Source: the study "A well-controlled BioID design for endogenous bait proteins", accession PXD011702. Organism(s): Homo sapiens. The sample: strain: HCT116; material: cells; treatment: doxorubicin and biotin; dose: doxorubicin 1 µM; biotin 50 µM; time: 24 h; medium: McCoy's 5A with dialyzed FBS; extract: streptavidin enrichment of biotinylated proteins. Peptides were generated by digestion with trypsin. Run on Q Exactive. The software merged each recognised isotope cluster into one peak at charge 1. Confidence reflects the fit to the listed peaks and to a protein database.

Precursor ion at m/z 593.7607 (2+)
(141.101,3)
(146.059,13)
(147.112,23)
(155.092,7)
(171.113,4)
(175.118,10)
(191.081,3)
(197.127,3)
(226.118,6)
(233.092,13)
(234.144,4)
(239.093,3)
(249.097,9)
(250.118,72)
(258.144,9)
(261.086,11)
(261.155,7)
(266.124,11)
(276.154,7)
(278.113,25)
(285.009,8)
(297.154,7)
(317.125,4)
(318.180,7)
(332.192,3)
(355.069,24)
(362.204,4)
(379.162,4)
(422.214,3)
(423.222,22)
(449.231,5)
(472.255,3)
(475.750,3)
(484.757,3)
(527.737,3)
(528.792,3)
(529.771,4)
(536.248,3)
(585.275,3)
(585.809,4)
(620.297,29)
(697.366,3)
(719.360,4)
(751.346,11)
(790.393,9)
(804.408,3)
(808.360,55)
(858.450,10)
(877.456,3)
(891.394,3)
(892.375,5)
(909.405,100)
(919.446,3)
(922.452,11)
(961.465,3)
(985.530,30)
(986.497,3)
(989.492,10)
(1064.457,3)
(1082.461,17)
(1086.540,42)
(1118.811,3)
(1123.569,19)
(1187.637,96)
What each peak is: 147.112 -> y1, 250.118 -> a2, 261.086 -> b2-17, 261.155 -> y2, 278.113 -> b2, 362.204 -> y3, 379.162 -> b3, 449.231 -> y4, 527.737 -> y10-18^2, 620.297 -> y6, 751.346 -> y7, 808.360 -> y8, 891.394 -> y9-18, 892.375 -> y9-17, 909.405 -> y9
Peptide call: NYTGMGNSTNK
Conf.: 99%
Explained intensity: 43%
Protein: ATP-dependent RNA helicase A (DHX9, Q08211)
Organism: Homo sapiens
Observed mass: 1185.507 Da
Order not shown by the fragments: N1-Y2, G6-N7